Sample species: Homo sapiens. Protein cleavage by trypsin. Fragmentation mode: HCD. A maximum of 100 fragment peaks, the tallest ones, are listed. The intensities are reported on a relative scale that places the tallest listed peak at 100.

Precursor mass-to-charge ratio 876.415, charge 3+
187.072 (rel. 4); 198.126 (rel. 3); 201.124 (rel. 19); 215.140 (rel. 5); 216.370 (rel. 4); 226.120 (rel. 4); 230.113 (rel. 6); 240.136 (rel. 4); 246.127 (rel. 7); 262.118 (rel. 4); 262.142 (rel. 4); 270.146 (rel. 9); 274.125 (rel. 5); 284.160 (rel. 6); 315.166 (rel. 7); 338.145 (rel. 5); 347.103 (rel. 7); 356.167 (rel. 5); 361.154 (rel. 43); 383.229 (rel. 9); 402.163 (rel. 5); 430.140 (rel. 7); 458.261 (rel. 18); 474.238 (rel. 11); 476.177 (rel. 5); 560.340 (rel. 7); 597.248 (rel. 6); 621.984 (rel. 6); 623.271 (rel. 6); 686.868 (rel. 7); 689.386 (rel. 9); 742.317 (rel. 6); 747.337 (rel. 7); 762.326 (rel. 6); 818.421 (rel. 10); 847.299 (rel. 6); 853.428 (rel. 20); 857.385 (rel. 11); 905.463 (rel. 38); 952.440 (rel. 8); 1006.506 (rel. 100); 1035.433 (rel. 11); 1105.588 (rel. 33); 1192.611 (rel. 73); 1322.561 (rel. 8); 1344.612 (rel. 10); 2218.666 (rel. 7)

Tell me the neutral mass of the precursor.
Take the m/z, subtract 1.00728, multiply what remains by 3, and you get 2626.223 Da.

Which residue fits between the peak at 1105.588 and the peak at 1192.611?
The spacing of 87.023 matches serine (S), whose residue mass is 87.032.

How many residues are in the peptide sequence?
It has 25 residues.

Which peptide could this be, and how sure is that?
TVC(cam)ISDAGAC(cam)GETLSVTSEENSLVK
P(correct): 99%

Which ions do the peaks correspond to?
internal DA (187.072) | b2 (201.124) | y4-NH3^2 (215.140) | internal C(cam)I-CO (246.127) | internal C(cam)I (274.125) | internal NSL (315.166) | internal C(cam)GE (347.103) | b3 (361.154) | b4 (474.238) | y5 (560.340) | y6 (689.386) | b7 (747.337) | y7 (818.421) | b9-H2O (857.385) | y8 (905.463) | y9 (1006.506) | b10 (1035.433) | y10 (1105.588) | y11 (1192.611) | b13 (1322.561)

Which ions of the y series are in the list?
y5, y6, y7, y8, y9, y10 and y11.

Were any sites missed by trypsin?
There are none.